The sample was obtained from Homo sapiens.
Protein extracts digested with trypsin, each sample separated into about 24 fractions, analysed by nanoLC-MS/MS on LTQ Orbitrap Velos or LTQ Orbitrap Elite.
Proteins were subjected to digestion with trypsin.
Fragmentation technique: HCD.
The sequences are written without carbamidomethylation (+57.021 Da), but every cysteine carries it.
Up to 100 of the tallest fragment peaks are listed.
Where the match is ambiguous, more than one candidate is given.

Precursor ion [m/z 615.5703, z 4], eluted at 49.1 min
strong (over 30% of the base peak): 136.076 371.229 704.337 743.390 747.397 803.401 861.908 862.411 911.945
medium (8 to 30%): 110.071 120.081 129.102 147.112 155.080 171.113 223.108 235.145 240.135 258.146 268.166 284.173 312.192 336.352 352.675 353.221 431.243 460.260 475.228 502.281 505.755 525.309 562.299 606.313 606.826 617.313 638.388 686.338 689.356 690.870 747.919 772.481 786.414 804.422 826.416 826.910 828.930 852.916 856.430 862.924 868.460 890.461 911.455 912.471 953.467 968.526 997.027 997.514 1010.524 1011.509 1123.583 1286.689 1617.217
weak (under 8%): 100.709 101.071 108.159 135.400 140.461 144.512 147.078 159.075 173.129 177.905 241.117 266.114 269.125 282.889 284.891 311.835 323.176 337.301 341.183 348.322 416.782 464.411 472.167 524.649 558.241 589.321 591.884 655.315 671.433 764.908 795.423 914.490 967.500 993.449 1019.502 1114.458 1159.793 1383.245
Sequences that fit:
1. [+42.0106]-SKLPGIVAEGRDDLYVSDAFHK: secure, 99%
Theoretical neutral mass: 2458.2492 Da; Backbone bonds with an ion: 15 of 21; Order not fixed by the main ion series: S1-K2, P4-G5, A8-R11
Fragment assignments:
110.071	immonium H
120.081	immonium F
129.102	y1-18
136.076	immonium Y
147.112	y1
155.080	int. PG
171.113	int. GI
240.135	b2-18
241.117	b2-17
258.146	b2
268.166	int. LPG
284.173	y2
352.675	y6^2
353.221	b3-18
371.229	b3
431.243	y3
460.260	b9-18^2
475.228	y8-17^2
502.281	y4
525.309	b5
617.313	y5
638.388	b6
655.315	y11^2
686.338	y6-18
690.870	b13^2
704.337	y6
747.397	b14^2
803.401	y7
828.930	b15^2
852.916	y15-18^2
861.908	y15^2
862.411	y15^2 isotope
911.455	y16^2